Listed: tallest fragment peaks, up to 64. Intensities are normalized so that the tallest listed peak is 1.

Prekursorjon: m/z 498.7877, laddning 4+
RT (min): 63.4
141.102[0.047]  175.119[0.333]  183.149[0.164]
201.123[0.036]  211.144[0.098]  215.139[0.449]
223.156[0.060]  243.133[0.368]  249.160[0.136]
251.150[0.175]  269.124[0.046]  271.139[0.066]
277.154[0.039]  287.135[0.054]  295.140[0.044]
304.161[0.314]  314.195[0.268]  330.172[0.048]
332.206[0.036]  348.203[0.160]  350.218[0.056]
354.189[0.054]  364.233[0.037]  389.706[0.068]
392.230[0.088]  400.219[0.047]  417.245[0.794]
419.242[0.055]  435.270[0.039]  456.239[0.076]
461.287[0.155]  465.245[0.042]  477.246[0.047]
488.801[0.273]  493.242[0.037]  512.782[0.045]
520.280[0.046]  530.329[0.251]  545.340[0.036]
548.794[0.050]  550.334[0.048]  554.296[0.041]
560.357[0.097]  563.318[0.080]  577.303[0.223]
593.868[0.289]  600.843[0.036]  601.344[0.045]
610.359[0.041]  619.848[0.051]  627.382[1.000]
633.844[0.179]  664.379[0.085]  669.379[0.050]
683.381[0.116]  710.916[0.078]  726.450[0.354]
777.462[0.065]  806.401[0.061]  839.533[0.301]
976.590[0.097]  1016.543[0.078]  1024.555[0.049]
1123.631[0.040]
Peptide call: LESK(+114.04)YAPLHLVPLIER (99%)
Chemical formula: C92H150N24O25 | Precursor error: +0.7 ppm | Explained intensity: 82% | Bonds covered: 12 of 15 | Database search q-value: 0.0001 | Protein's organism: Mus musculus | Residues the ladder does not order: L1-E2, S3-K4, Y5-A6
Fragment ions: {"175.119": "y1+ +R", "304.161": "y2+ +E", "417.245": "y3+ +I", "530.329": "y4+ +L", "627.382": "y5+ +P", "314.195": "y5++", "726.450": "y6+ +V", "839.533": "y7+ +L", "976.590": "y8+ +H", "488.801": "y8++", "545.340": "y9++ +L", "593.868": "y10++ +P", "710.916": "y12++ +YA", "243.133": "b2+ +LE", "806.401": "b6+", "1016.543": "b8+ +PL", "577.303": "b9++ +H", "633.844": "b10++ +L", "683.381": "b11++ +V", "287.135": "y2-NH3+", "400.219": "y3-NH3+", "610.359": "y5-NH3+", "554.296": "b4-H2O+", "215.139": "a2+", "183.149": "int. PL-CO", "211.144": "int. PL", "223.156": "int. LH-CO", "251.150": "int. LH", "348.203": "int. PLH", "350.218": "int. HLV", "364.233": "int. LHL", "419.242": "int. APLH", "461.287": "int. PLHL", "477.246": "int. K(+114.04)YA", "493.242": "int. SK(+114.04)Y", "560.357": "int. PLHLV"}

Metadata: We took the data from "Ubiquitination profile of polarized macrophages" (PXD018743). Sample source (organism): Mus musculus. Experimental condition: material: macrophages; treatment: lipopolysaccharide; extract: K-ε-GG ubiquitin remnant peptide enrichment. Proteins were digested with trypsin. The measurements used Q Exactive as the mass spectrometer and HCD for fragmentation.